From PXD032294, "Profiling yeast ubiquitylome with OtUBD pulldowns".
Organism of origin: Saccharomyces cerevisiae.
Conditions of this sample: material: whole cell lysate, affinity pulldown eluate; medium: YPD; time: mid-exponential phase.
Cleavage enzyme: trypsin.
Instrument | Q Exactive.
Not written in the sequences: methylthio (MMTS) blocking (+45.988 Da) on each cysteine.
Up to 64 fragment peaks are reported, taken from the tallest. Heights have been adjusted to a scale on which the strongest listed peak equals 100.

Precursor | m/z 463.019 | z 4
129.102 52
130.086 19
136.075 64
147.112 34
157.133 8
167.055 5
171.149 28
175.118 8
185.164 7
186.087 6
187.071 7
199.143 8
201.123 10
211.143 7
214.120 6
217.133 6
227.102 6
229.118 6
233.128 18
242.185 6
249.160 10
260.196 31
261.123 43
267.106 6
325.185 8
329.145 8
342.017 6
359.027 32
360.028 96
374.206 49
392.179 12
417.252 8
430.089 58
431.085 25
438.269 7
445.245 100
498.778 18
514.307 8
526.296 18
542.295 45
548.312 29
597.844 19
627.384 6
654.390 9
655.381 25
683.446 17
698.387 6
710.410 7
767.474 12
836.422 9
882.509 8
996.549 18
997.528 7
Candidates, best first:
1) PYLAPLVVNDLKHEIK, probability 0.99
Modifications: none
Elemental formula: C87H141N21O23
Theoretical neutral mass: 1848.0509 Da
Matched intensity: 66%
From protein: Triacylglycerol lipase 3 (TGL3, P40308)
Protein's organism: Saccharomyces cerevisiae
Order not shown by the fragments: P1-Y2, H13-E14
Annotation: 129.102 -> y1-H2O, 130.086 -> y1-NH3, 136.075 -> Y immonium, 147.112 -> y1, 171.149 -> internal-VV-CO, 199.143 -> internal-VV, 201.123 -> internal-DL-CO, 211.143 -> internal-PL, 214.120 -> internal-VN, 229.118 -> internal-DL, 233.128 -> a2, 242.185 -> y2-H2O, 260.196 -> y2, 261.123 -> b2, 267.106 -> internal-HE, 329.145 -> internal-VND, 374.206 -> b3, 417.252 -> a4, 445.245 -> b4, 498.778 -> y8^2, 526.296 -> y4, 542.295 -> b5, 548.312 -> y9^2, 597.844 -> y10^2, 627.384 -> a6, 654.390 -> y5, 655.381 -> b6, 767.474 -> y6, 882.509 -> y7, 996.549 -> y8